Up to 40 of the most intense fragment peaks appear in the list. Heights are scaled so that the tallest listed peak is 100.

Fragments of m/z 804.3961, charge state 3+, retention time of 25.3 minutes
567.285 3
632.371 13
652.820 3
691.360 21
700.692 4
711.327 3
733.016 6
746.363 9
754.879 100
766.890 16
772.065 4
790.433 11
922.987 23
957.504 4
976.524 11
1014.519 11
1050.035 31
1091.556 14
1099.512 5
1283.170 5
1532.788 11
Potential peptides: {"TIANS(+79.97)PSKPSEKDSVVSLESQK": 0.90}
Mods: phosphorylation on S5
Formula: C98H168N27O41P
Error: +1.5 ppm
Bond coverage: 7 of 21
Protein match: Serum response factor-binding protein 1 (SRFBP1, Q8NEF9)
Location: 199-220
Protein's organism: Homo sapiens
Termini: one end was not made by the enzyme
Order not shown by the fragments: T1-I2, A3-S5, P6-K8, P9-K12, S14-V15, S17-K22
Peaks accounted for: 691.360 is y6; 733.016 is y20(3+); 766.890 is y14(2+); 790.433 is y7; 922.987 is y17(2+); 957.504 is y18-H3PO4(2+); 976.524 is y9; 1014.519 is y19-H3PO4(2+); 1050.035 is y20-H3PO4(2+); 1091.556 is y10; 1532.788 is y14

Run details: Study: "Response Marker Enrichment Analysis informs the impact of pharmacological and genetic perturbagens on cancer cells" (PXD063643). The specimen is from Homo sapiens. The sample: strain: MV4-11; material: acute myeloid leukaemia cell line cells; health: acute myeloid leukaemia; extract: phosphopeptide enrichment (TiO2). The sample was digested using trypsin. The mass spectrometer was Q Exactive.